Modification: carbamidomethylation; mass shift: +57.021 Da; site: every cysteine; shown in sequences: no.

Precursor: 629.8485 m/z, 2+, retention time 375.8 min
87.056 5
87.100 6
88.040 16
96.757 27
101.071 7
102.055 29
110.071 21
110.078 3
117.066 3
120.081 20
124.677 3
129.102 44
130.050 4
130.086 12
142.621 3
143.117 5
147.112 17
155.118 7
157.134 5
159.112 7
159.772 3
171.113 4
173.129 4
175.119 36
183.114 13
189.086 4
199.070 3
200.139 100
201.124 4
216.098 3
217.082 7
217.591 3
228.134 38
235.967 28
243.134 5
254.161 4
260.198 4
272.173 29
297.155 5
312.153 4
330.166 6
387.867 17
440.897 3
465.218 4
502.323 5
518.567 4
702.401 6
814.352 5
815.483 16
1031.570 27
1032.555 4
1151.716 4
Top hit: NLSELAELELK
Confidence: firm, 99%
Close rivals: n/a
PTMs: none; Molecular formula: C55H95N13O20; Share of listed intensity explained: 49%; Cleavages seen: 6 of 10; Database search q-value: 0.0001; Source protein: PX domain-containing protein (TRIADDRAFT_57104, B3S0M6); Precursor neutral mass: 1257.682 Da
Assignments: y1 = 147.112, y2 = 260.198, y4 = 502.323, y6 = 702.401, y7 = 815.483, y9 = 1031.570, b2 = 228.134, y1-18 = 129.102, y1-17 = 130.086, b3-18 = 297.155, a1 = 87.056, a2 = 200.139, internal LSE-18 = 312.153, internal LSE = 330.166, immonium E = 102.055

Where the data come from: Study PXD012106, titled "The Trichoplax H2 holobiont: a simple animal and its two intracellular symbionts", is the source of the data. Source organism: Trichoplax sp. H2. Proteolysis was carried out with trypsin. The fragmentation method was HCD, and the measurements were made on Q Exactive.